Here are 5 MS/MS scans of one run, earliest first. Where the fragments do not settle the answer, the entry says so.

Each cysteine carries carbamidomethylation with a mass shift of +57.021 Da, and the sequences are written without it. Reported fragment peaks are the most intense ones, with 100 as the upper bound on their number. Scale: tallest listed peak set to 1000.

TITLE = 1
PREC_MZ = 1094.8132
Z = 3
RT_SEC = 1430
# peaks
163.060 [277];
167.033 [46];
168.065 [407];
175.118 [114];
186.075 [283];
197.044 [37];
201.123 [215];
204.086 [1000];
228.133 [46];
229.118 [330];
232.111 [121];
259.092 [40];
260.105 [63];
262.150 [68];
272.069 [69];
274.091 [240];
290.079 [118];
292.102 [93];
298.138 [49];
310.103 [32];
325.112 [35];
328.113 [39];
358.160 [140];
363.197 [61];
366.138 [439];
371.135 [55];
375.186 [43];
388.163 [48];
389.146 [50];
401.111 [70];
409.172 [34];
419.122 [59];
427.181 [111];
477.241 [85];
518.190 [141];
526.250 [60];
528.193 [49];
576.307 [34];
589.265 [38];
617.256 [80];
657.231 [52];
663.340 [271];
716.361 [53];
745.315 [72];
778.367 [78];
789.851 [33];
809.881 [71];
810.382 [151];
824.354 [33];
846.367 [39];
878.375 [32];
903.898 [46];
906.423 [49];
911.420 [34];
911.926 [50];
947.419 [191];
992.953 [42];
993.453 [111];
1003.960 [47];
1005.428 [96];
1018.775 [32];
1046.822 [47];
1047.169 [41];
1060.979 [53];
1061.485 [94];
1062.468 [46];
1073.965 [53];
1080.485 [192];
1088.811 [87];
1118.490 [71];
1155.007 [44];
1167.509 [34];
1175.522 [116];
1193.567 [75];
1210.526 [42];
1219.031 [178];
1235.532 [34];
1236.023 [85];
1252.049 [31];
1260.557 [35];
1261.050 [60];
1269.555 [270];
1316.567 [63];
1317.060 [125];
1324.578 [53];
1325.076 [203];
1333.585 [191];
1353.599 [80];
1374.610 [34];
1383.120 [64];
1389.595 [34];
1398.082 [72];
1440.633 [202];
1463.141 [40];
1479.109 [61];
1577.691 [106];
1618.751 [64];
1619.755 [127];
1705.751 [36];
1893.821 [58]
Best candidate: VEECVQTSNN[Deamidated]NISTQHSCLSSQDSVNTSR (moderate); alternatively VEECVQTSNNN[Deamidated]ISTQHSCLSSQDSVNTSR (very low); alternatively VEECVQTSN[Deamidated]NNISTQHSCLSSQDSVNTSR (very low)
Fragment assignments for the leading candidate:
175.118: y1
262.150: y2
363.197: y3
477.241: y4
576.307: y5
663.340: y6
778.367: y7
906.423: y8
993.453: y9
1080.485: y10
1193.567: y11
1353.599: y12
1440.633: y13
903.898: y16(2+)
1893.821: y17
947.419: y17(2+)
1003.960: y18(2+)
1060.979: y19(2+)
1118.490: y20(2+)
1175.522: y21(2+)
1219.031: y22(2+)
1269.555: y23(2+)
1333.585: y24(2+)
1383.120: y25(2+)
1463.141: y26(2+)
1018.775: y27(3+)
229.118: b2
358.160: b3
518.190: b4
617.256: b5
745.315: b6
846.367: b7
1389.595: b12
1062.468: y10-H2O
1210.526: y22-NH3(2+)
1260.557: y23-H2O(2+)
1261.050: y23-NH3(2+)
1324.578: y24-H2O(2+)
1325.076: y24-NH3(2+)
1374.610: y25-NH3(2+)
201.123: a2
589.265: a5
1088.811: parent-H2O(3+)
228.133: int. VQ
232.111: int. CV-CO
259.092: int. EE
260.105: int. CV
272.069: int. EC-H2O
290.079: int. EC
371.135: int. ECV-H2O
388.163: int. CVQ
389.146: int. ECV
401.111: int. EEC-H2O
419.122: int. EEC
1061.485: y19(2+)+i

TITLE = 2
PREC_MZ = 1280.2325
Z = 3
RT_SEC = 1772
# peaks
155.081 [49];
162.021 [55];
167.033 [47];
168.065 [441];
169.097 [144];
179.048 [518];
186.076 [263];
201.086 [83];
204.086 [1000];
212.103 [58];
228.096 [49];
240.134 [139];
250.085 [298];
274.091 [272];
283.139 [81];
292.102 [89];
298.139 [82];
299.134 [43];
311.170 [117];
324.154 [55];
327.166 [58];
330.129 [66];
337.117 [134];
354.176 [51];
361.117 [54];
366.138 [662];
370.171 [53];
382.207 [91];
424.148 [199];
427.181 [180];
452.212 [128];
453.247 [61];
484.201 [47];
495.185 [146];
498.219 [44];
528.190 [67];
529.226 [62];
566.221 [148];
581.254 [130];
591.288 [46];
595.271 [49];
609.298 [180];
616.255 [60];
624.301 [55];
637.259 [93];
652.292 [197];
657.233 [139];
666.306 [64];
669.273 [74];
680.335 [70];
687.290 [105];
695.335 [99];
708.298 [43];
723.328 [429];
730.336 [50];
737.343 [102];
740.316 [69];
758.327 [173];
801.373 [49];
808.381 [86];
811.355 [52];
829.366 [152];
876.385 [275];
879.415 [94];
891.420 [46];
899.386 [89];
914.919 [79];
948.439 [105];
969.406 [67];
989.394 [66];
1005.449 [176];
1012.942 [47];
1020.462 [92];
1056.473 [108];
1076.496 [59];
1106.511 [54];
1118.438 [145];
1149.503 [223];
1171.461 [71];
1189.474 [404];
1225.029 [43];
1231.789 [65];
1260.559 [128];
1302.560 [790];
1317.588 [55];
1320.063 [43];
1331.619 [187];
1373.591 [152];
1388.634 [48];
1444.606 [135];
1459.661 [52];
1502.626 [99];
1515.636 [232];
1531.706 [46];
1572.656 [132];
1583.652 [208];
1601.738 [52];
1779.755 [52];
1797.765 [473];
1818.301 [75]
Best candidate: GPPDSPSLGVARHLCRDTGGSSSSSS[Phospho]SSDNELAPFAR (very low); alternatively YFEITS[Phospho]EAPFLHYLS[Phospho]MFSSKESQRGM[Oxidation]GYMPK isolated at M+1 (very low); alternatively YFEIT[Phospho]SEAPFLHYLS[Phospho]MFSSKESQRGM[Oxidation]GYMPK isolated at M+1 (very low)
Fragment assignments for the leading candidate:
1373.591: y12
687.290: y12(2+)
155.081: b2
808.381: b9
595.271: y11-NH3(2+)

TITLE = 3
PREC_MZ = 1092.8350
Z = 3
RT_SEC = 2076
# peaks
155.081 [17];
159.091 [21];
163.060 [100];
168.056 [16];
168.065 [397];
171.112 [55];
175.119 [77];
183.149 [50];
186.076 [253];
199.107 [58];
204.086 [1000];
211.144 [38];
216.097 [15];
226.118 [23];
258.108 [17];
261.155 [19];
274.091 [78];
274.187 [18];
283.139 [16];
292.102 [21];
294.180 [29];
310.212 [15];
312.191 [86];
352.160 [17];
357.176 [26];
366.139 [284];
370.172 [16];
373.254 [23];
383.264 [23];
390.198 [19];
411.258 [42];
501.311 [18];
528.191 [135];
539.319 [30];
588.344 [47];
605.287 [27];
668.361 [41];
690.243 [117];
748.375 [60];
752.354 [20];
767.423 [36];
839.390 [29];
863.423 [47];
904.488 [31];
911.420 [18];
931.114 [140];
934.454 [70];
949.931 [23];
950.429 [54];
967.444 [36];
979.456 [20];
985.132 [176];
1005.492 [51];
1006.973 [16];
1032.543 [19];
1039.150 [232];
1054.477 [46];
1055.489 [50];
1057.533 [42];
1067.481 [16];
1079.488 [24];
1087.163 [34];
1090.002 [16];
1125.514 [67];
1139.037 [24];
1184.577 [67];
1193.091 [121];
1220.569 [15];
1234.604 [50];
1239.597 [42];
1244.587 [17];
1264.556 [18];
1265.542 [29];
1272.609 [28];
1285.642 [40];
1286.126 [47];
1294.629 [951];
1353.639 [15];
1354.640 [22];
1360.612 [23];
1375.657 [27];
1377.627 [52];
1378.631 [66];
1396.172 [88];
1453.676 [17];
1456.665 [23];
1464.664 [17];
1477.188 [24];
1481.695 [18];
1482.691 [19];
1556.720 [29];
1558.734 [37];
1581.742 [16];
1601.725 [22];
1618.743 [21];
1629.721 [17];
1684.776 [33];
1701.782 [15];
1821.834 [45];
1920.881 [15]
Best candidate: QSGLANEGTDAGYLPANSMSSVASGASFSQEGGK isolated at M+1 (high)
Fragment assignments:
261.155: y3
390.198: y4
605.287: y6
752.354: y7
839.390: y8
967.444: y10
1054.477: y11
1125.514: y12
949.931: y20(2+)
216.097: b2
1377.627: b14
950.429: y10-NH3
1079.488: y22-NH3(2+)
1456.665: b15-H2O
1055.489: y11+i
1378.631: b14+i

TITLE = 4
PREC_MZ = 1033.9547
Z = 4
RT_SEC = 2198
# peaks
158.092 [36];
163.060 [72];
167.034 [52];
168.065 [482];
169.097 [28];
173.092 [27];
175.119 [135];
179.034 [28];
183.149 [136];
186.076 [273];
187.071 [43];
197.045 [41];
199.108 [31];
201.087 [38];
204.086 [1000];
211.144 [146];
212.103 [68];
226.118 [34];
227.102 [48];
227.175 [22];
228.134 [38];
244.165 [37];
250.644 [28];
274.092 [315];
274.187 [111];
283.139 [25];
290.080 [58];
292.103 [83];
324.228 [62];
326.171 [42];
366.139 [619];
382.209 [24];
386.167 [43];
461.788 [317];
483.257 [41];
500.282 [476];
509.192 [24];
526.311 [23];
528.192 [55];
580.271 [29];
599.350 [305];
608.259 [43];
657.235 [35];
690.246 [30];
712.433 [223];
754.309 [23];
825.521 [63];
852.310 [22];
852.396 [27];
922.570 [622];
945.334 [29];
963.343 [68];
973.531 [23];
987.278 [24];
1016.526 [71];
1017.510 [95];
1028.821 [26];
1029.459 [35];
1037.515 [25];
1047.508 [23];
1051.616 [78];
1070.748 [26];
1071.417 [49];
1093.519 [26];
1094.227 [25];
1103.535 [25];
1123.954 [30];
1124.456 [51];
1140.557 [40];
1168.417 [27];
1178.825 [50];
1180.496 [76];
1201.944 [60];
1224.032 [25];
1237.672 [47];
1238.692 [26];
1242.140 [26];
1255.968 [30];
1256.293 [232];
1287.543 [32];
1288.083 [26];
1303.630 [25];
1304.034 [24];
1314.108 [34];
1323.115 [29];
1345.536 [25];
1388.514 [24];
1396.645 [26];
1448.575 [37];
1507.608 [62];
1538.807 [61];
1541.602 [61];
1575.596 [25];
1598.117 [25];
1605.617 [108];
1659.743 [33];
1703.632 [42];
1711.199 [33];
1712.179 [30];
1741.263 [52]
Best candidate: AEGQSCESNPNLGYPCNHVMLSCCEGEEPLIVPEVR isolated at M+1 (moderate); alternatively AEGQSCESNPNLGYPCN[Deamidated]HVMLSCCEGEEPLIVPEVR (very low)
Fragment assignments for the leading candidate:
175.119: y1
274.187: y2
500.282: y4
250.644: y4(2+)
599.350: y5
712.433: y6
825.521: y7
922.570: y8
461.788: y8(2+)
1051.616: y9
526.311: y9(2+)
1237.672: y11
201.087: b2
386.167: b4
963.343: b9
1507.608: b14
1605.617: b28(2+)
158.092: y1-NH3
483.257: y4-NH3
945.334: b9-H2O
173.092: a2
324.228: int. PLI
326.171: int. VPE
382.209: int. PNLG
509.192: int. PCNH
608.259: int. PCNHV

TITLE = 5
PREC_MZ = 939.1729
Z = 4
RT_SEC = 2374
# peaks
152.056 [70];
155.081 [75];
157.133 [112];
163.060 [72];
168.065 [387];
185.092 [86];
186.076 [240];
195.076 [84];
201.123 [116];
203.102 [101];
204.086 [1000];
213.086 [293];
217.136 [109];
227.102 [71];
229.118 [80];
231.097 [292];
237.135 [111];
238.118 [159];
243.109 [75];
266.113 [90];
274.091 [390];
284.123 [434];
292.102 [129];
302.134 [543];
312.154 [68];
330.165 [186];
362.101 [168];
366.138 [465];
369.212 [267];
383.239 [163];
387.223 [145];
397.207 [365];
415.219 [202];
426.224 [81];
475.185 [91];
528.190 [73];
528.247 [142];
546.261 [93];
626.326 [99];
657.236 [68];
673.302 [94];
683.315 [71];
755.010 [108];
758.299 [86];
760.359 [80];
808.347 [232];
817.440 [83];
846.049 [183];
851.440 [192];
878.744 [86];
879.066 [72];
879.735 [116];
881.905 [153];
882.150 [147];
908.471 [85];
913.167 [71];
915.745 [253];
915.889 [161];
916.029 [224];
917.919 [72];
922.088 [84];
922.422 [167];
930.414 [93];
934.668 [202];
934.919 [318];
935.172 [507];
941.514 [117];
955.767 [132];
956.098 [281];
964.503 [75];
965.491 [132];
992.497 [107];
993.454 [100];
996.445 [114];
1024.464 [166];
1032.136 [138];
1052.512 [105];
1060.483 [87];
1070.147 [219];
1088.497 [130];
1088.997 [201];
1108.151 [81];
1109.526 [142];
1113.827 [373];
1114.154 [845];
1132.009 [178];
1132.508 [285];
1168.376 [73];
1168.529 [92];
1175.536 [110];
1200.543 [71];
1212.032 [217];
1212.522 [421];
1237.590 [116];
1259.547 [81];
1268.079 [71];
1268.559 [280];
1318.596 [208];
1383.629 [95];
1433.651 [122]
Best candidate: ETAIMDDLTEVLCSGAGGVHSGGSGDGAGSGGPGAQN[Deamidated]HVK (high); alternatively ETAIMDDLTEVLCSGAGGVHSGGSGDGAGSGGPGAQ[Deamidated]NHVK (very low)
Fragment assignments for the leading candidate:
383.239: y3
626.326: y5
851.440: y8
426.224: y8(2+)
908.471: y9
965.491: y10
1052.512: y11
1109.526: y12
1237.590: y14
917.919: y21(2+)
1024.464: y24(2+)
683.315: y24(3+)
1088.497: y26(2+)
1132.009: y27(2+)
755.010: y27(3+)
1212.032: y28(2+)
808.347: y28(3+)
1268.559: y29(2+)
846.049: y29(3+)
879.066: y30(3+)
922.088: y31(3+)
955.767: y32(3+)
993.454: y33(3+)
1070.147: y35(3+)
1113.827: y36(3+)
231.097: b2
302.134: b3
415.219: b4
546.261: b5
1259.547: y29-H2O(2+)
213.086: b2-H2O
284.123: b3-H2O
397.207: b4-H2O
528.247: b5-H2O
758.299: b7-H2O
1200.543: b11-H2O
203.102: a2
387.223: a4
934.668: parent-H2O(4+)
934.919: parent-NH3(4+)
243.109: int. GAGG
312.154: int. DLT-H2O
330.165: int. DLT
362.101: int. MDD
475.185: int. IMDD
922.422: y31(3+)+i
935.172: parent-NH3(4+)+i
956.098: y32(3+)+i
1088.997: y26(2+)+i
1114.154: y36(3+)+i
1132.508: y27(2+)+i

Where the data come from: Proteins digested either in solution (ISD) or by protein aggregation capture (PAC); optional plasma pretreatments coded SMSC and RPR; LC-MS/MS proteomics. The protease here was trypsin. These are HCD spectra.